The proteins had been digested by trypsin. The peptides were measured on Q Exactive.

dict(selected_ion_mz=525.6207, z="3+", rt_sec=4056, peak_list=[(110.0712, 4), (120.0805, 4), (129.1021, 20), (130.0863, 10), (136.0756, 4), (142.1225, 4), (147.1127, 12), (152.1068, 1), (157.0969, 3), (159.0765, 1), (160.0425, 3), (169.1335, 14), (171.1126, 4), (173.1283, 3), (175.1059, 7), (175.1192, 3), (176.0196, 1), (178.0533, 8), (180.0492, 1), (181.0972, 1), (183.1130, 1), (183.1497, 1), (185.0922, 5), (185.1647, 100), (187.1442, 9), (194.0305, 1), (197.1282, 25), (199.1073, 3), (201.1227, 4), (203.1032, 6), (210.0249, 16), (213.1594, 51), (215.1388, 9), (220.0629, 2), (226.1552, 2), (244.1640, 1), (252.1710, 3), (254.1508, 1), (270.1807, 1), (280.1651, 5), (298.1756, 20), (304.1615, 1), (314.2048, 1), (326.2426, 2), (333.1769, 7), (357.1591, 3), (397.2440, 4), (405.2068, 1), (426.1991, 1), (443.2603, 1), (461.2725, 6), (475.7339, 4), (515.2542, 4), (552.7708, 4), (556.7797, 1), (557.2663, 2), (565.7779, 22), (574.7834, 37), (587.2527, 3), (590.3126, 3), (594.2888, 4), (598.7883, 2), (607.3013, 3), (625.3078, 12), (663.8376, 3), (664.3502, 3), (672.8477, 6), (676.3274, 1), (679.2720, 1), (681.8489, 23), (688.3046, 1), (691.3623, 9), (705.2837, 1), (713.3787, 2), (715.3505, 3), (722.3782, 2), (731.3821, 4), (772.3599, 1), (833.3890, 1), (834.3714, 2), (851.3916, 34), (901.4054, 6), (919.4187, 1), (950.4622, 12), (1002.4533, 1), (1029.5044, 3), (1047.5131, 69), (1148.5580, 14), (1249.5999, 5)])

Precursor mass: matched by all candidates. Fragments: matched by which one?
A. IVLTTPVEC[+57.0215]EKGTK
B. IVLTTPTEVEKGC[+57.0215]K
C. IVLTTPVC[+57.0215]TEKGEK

Answer: C
Matching b and y ions: 15 for A, 12 for B and 18 for C.

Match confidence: high
Peak assignments:
| m/z | ion |
|---|---|
| 129.1021 | y(1)-H2O |
| 130.0863 | y(1)-NH3 |
| 147.1127 | y(1) |
| 169.1335 | PV-CO internal |
| 171.1126 | TP-CO internal |
| 175.1059 | TT-CO internal |
| 181.0972 | TP-H2O internal |
| 185.0922 | TT-H2O internal |
| 185.1647 | a(2) |
| 187.1442 | LT-CO internal |
| 197.1282 | PV internal |
| 199.1073 | TP internal |
| 203.1032 | TT internal |
| 213.1594 | b(2) |
| 215.1388 | LT internal |
| 280.1651 | TPV-H2O internal |
| 298.1756 | TPV internal |
| 314.2048 | VLT internal |
| 326.2426 | b(3) |
| 333.1769 | y(3) |
| 357.1591 | PVC[+57.0215] internal |
| 426.1991 | y(7)²⁺ |
| 443.2603 | y(4)-H2O |
| 461.2725 | y(4) |
| 475.7339 | y(8)²⁺ |
| 515.2542 | y(9)-H2O²⁺ |
| 565.7779 | y(10)-H2O²⁺ |
| 574.7834 | y(10)²⁺ |
| 587.2527 | PVC[+57.0215]TE internal |
| 590.3126 | y(5) |
| 625.3078 | y(11)²⁺ |
| 672.8477 | y(12)-H2O²⁺ |
| 681.8489 | y(12)²⁺ |
| 691.3623 | y(6) |
| 722.3782 | y(13)-H2O²⁺ |
| 731.3821 | y(13)²⁺ |
| 833.3890 | y(7)-H2O |
| 834.3714 | y(7)-NH3 |
| 851.3916 | y(7) |
| 950.4622 | y(8) |
| 1029.5044 | y(9)-H2O |
| 1047.5131 | y(9) |
| 1148.5580 | y(10) |
| 1249.5999 | y(11) |